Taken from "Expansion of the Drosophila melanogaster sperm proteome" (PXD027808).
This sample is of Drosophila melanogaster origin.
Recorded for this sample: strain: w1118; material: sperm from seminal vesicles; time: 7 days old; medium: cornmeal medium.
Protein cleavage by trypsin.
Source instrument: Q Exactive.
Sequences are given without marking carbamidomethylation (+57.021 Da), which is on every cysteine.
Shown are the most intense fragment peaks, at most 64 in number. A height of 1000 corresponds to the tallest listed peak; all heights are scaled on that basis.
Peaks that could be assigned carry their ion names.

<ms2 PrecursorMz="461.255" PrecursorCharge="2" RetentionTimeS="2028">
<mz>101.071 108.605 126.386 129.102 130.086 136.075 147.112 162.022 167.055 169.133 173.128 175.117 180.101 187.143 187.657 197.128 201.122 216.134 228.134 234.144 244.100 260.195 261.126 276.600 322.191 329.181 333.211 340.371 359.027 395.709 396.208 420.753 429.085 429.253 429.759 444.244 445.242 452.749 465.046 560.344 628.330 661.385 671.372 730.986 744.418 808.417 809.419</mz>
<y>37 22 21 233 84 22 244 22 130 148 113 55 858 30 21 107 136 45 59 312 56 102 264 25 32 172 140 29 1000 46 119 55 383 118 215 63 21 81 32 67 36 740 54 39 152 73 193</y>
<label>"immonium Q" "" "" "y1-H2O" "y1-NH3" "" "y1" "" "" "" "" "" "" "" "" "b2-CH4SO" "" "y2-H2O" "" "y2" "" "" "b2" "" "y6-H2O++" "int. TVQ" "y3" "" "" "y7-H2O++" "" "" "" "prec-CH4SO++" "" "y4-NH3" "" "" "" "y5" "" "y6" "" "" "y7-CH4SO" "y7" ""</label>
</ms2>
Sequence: LM(+15.99)TVQVSK (confidence 0.99)
Mods: oxidation on M2 | Elemental formula: C39H72N10O13S | Matched intensity: 42% | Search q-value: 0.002 | Source protein: Dynein, axonemal, heavy chain 3, isoform D (Dnah3, Q9VZ77) | Protein's organism: Drosophila melanogaster | Residues the ladder does not order: V4-Q5